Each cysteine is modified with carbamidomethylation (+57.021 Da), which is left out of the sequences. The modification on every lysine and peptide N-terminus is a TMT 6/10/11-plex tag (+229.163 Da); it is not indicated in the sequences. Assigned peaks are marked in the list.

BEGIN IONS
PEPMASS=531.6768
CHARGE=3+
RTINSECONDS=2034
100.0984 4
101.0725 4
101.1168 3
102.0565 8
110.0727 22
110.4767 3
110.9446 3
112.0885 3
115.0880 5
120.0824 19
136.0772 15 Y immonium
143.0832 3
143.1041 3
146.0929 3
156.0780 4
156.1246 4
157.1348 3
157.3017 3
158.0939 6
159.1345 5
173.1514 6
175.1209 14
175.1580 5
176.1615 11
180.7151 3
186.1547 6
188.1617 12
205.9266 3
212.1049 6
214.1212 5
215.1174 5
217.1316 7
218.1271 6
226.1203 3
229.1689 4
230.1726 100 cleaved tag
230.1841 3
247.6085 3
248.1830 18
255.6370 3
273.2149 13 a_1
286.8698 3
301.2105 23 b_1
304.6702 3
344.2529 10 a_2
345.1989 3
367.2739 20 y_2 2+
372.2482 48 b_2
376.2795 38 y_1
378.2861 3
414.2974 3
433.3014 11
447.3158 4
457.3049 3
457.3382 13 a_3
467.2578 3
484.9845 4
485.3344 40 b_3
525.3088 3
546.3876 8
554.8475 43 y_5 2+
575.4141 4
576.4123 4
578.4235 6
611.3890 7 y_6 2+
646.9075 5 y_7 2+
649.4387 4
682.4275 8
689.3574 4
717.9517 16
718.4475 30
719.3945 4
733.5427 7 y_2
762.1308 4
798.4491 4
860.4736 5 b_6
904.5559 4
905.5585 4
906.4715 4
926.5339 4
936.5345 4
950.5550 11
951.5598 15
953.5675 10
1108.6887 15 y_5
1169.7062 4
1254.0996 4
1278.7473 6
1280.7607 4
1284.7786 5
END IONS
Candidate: AAIPYDKK (fairly high)
Modifications: only the fixed ones | Formula: C66[13C]12H128N13[15N]3O18 | Theoretical neutral mass: 1591.9906 Da | Explained intensity: 47% | Backbone bonds with an ion: 5 of 7 | Source protein: CD302 antigen (Cd302, Q9DCG2) | Protein positions: 152-159 | Precursor neutral mass: 1592.009 Da | Stretches of unproven order: P4-D6

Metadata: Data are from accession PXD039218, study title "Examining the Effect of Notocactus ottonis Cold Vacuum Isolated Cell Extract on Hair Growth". Experimental condition: organism: Mus musculus; material: skin; treatment: vehicle (propylene glycol, ethanol, water); time: 1 week; fraction: 4. Protease for the digest: trypsin. Peptides were fragmented with HCD and the spectra were recorded on Q Exactive.